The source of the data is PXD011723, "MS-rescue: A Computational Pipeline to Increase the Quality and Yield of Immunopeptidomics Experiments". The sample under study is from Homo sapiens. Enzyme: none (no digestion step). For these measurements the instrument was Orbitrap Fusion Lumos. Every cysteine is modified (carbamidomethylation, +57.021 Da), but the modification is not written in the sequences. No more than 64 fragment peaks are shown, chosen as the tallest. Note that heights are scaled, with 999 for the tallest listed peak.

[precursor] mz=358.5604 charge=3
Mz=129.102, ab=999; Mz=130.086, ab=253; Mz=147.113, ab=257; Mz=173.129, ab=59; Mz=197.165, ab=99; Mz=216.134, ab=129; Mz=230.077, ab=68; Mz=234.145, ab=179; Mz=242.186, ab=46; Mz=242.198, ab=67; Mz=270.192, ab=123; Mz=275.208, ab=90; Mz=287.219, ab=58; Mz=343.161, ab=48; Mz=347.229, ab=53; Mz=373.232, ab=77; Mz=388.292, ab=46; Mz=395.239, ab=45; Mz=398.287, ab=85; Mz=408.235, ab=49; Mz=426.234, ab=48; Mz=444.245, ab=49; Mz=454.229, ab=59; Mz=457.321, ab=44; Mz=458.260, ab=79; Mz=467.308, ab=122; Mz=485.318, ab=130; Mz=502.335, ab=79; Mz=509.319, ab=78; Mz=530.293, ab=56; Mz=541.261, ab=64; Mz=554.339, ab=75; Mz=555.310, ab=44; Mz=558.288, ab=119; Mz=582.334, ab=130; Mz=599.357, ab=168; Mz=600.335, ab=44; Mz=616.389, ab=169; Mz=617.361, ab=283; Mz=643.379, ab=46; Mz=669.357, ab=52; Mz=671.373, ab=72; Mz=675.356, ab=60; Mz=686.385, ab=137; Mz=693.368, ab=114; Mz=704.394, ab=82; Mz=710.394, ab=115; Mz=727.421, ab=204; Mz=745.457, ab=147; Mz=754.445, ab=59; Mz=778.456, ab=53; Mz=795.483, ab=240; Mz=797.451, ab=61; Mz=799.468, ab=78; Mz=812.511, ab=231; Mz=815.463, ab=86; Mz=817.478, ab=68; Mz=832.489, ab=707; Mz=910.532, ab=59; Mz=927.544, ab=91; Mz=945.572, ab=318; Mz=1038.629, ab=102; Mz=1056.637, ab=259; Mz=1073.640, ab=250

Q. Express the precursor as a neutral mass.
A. Take the m/z, subtract 1.00728, multiply what remains by 3, and you get 1072.659 Da.

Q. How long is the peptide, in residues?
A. Length: 9 residues.

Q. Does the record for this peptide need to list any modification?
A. No, there is none to report.

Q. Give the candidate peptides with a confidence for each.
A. KLSKDNLKK
Conf.: 0.99

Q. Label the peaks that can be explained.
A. 129.102 (y1-H2O); 130.086 (y1-NH3); 147.113 (y1); 242.186 (b2); 275.208 (y2); 343.161 (internal DNL); 373.232 (y6++); 388.292 (y3); 408.235 (y7-NH3++); 444.245 (internal LSKD); 502.335 (y4); 555.310 (b5-NH3); 599.357 (y5-H2O); 600.335 (y5-NH3); 617.361 (y5); 669.357 (b6-NH3); 686.385 (b6); 745.457 (y6); 799.468 (b7); 815.463 (y7-NH3); 832.489 (y7); 910.532 (b8-NH3); 945.572 (y8)

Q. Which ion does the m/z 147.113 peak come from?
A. That's y1 at m/z 147.113, in other words the last residue (K), charge 1+.